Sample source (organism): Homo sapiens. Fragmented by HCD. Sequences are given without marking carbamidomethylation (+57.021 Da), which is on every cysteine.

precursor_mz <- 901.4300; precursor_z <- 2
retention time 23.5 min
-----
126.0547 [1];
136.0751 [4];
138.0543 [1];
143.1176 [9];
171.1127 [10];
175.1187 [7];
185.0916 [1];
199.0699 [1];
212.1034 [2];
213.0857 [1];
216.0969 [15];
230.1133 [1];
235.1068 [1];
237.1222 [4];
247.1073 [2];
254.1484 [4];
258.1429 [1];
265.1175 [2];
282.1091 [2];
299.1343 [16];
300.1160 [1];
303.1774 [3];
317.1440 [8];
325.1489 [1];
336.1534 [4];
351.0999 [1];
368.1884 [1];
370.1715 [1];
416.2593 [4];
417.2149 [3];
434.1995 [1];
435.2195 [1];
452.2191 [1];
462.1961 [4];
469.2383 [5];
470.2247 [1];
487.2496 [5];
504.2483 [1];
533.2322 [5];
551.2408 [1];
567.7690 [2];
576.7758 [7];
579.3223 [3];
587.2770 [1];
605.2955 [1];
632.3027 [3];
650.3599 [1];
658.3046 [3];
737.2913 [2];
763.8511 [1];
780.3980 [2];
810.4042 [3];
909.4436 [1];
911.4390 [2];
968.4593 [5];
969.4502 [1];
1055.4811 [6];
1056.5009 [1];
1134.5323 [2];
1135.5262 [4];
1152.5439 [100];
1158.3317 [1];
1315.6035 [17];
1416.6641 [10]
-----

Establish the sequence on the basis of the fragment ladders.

The 2+ precursor at m/z 901.4300 corresponds to a neutral mass of 1800.845 Da.

y series (read from the C-terminus; start 19.018, water plus a proton):
y1 175.1187: +156.1009 = R
y2 303.1774: +128.0587 = Q
y3 416.2593: +113.0819 = L/I
y4 579.3223: +163.0630 = Y
y5 650.3599: +71.0376 = A
y7 911.4390: +261.0791 = a gap that fits C(+57.02) + T, or M(+15.99) + N (order open)
y8 968.4593: +57.0203 = G
y9 1055.4811: +87.0218 = S
y10 1152.5439: +97.0628 = P
y11 1315.6035: +163.0596 = Y
y12 1416.6641: +101.0606 = T
Step from the final y ion to the whole peptide (MH+): 385.19 = a stretch of undetermined residues

Starting from a proton (1.007), the b series reads from the N-terminus:
b2 171.1127: +170.1054 = a gap that fits A + V, or G + L/I (order open)
b3 258.1429: +87.0302 = S
b5 487.2496: +229.1067 = a gap that fits Q + T (order open)

Joining the ladders at b 258.1429 and y 1416.6641: 128.05 = Q

Putting the steps together: [gap 170.1054]SQTYPSG[gap 261.0791]AYLQR. This is not a full sequence. Mass does not tell L from I, so L stands for either.

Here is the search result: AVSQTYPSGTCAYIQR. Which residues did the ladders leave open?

- AV: calculated 170.106, observed 170.1054
- TC[+57.0215]: calculated 261.078, observed 261.0791
Peptide mass: 1800.846 Da (calculated).

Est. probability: 99%
Peak labels:
  1152.5439 y10
  1315.6035 y11
  299.1343 internal SQT-H2O
  216.0969 internal SQ
  1416.6641 y12
  171.1127 b2
  143.1176 a2
  317.1440 internal SQT
  576.7758 y10²⁺
  175.1187 y1
  1055.4811 y9
  487.2496 b5
  968.4593 y8
  469.2383 b5-H2O
  416.2593 y3
  237.1222 internal TY-CO
  136.0751 immonium Y
  1135.5262 y10-NH3
  303.1774 y2
  579.3223 y4
  658.3046 y11²⁺
  632.3027 b6-H2O
  212.1034 internal QT-H2O
  1134.5323 y10-H2O
  911.4390 y7
  265.1175 internal TY
  247.1073 internal TY-H2O
  567.7690 y10-H2O²⁺
  230.1133 internal QT
  258.1429 b3
  650.3599 y5
  235.1068 internal AY
  185.0916 internal PS
  470.2247 b5-NH3
  368.1884 b4-H2O
  763.8511 y13-H2O²⁺